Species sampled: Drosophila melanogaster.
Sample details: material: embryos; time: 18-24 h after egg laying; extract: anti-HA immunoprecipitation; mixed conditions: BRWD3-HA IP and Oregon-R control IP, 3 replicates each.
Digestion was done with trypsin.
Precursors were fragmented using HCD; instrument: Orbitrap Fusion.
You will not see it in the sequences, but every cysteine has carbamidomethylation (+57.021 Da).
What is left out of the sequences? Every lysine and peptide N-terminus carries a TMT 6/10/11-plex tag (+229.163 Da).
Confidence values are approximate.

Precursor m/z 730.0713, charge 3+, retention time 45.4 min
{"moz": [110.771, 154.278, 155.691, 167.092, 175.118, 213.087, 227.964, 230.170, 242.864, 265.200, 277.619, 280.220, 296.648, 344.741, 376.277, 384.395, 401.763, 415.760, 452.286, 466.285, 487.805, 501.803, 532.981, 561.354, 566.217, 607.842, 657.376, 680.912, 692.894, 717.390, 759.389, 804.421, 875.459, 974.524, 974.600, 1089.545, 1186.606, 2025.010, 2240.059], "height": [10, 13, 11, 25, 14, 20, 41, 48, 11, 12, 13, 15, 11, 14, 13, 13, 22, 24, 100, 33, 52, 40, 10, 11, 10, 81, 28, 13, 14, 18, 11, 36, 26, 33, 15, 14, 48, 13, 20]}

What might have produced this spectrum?
#1 KENTAPDVASTAEIQR | 0.99

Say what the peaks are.
  175.118 y1
  717.390 y6
  804.421 y7
  875.459 y8
  974.524 y9
  1089.545 y10
  1186.606 y11
  415.760 b3²⁺
  466.285 b4²⁺
  501.803 b5²⁺
  607.842 b7²⁺
  657.376 b8²⁺
  692.894 b9²⁺
  213.087 internal PD
  230.170 tag ion